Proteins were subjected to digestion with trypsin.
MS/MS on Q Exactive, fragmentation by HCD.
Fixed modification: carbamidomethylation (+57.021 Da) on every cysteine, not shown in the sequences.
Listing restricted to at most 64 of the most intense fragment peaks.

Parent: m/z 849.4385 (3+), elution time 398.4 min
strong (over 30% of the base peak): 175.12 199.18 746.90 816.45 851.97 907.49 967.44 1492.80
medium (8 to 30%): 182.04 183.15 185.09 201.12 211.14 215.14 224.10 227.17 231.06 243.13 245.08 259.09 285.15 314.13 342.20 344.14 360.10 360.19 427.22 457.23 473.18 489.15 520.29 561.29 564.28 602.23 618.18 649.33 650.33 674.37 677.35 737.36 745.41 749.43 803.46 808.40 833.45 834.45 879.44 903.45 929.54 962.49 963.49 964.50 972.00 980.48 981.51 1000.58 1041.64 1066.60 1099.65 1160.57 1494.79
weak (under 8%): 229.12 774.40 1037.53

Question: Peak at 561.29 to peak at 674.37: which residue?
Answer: For a gap of 113.08, the match is leucine or isoleucine (L/I), with residue mass 113.08.

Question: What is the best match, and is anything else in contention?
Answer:
1. IIDDEEEPLPSELHLAALTAVDR - 0.99

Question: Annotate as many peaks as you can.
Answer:
m/z 175.12: y1
m/z 183.15: internal PL-28
m/z 185.09: internal PS
m/z 199.18: a2
m/z 201.12: internal ID-28
m/z 211.14: internal PL
m/z 215.14: internal LT
m/z 227.17: b2
m/z 229.12: internal ID
m/z 231.06: internal DD
m/z 243.13: internal EL
m/z 245.08: internal DE
m/z 259.09: internal EE
m/z 314.13: internal PSE
m/z 342.20: b3
m/z 344.14: internal IDD
m/z 360.10: internal DDE
m/z 427.22: internal LPSE
m/z 457.23: b4
m/z 473.18: internal IDDE
m/z 489.15: internal DDEE
m/z 561.29: y5
m/z 564.28: internal PSELH
m/z 674.37: y6
m/z 677.35: internal PSELHL
m/z 745.41: y7
m/z 746.90: y14^2
m/z 803.46: y15^2
m/z 816.45: y8
m/z 851.97: y16^2
m/z 907.49: y17-18^2
m/z 929.54: y9
m/z 972.00: y18-18^2
m/z 1066.60: y10
m/z 1160.57: y21^2
m/z 1492.80: y14